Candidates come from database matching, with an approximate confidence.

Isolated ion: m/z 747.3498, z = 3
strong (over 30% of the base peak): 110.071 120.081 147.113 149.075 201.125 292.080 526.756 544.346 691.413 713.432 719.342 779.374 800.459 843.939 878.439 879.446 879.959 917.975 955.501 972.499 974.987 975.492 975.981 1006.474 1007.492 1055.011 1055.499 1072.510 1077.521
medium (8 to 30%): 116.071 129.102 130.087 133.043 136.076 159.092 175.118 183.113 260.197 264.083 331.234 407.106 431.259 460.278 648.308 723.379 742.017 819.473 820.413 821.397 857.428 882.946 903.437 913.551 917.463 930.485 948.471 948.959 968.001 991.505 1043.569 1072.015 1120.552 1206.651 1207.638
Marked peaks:
ion	m/z
y1	147.113
y2	260.197
y3	331.234
y4	460.278
y8	930.485
y9	1043.569
y10	1206.651
y14++	843.939
y15++	917.463
y16++	974.987
y17++	1055.011
b2	292.080
b3	407.106
y1-H2O	129.102
y1-NH3	130.087
a2	264.083
H immonium	110.071
F immonium	120.081
C(cam) immonium	133.043
Y immonium	136.076
y16++ iso1	975.492
Call: MC[Carbamidomethyl]DFLETHYLNEQVEAIK (confidence 99%)
Elemental formula: C98H150N24O32S2
Explained intensity: 33%
Neutral mass: 2239.028 Da

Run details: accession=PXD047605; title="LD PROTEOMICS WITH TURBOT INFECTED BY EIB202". The sample originates from Scophthalmus maximus. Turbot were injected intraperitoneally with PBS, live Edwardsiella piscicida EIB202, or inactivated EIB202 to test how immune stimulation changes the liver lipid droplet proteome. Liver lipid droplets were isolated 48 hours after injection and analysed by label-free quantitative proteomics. Experimental condition: material: liver lipid droplets; time: 48 hours post-injection; treatment: PBS injection (control). Enzyme used for proteolysis: trypsin. Instrument: Q Exactive HF (fragmentation by HCD).